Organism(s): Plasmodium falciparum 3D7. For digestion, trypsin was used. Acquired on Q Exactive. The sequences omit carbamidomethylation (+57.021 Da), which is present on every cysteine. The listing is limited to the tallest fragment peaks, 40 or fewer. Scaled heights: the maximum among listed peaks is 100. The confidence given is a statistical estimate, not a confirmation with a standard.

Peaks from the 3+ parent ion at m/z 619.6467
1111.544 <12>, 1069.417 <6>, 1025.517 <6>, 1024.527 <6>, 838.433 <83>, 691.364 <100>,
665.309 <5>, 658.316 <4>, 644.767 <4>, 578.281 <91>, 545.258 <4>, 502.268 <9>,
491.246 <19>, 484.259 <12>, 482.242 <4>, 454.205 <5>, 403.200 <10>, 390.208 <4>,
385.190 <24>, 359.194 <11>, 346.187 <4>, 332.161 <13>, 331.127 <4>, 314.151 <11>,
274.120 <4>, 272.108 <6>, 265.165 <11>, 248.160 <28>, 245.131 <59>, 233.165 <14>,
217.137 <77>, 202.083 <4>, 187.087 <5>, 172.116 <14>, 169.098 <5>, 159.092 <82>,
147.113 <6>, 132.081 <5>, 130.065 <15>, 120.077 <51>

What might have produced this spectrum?
MLVSAPFSWFLSNETK (confidence 99%)

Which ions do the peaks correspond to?
147.113 is y1; 248.160 is y2; 491.246 is y4; 578.281 is y5; 691.364 is y6; 346.187 is y6++; 838.433 is y7; 1111.544 is y9; 245.131 is b2; 502.268 is b5; 359.194 is y3-H2O; 484.259 is b5-H2O; 217.137 is a2; 169.098 is AP internal; 202.083 is SN internal; 274.120 is SW internal; 314.151 is PFS-H2O internal; 331.127 is SNE internal; 332.161 is PFS internal; 403.200 is SAPF internal; 665.309 is PFSWF internal; 159.092 is Imm-W

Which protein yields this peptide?
Rhomboid-like protease (PF3D7_0506900, Q8I433), residues 608 to 623.

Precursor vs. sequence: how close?
Taking 619.6466 as the calculated m/z, the error equals +0.2 ppm.

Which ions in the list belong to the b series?
b2 and b5.

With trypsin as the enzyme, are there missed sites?
Zero missed sites.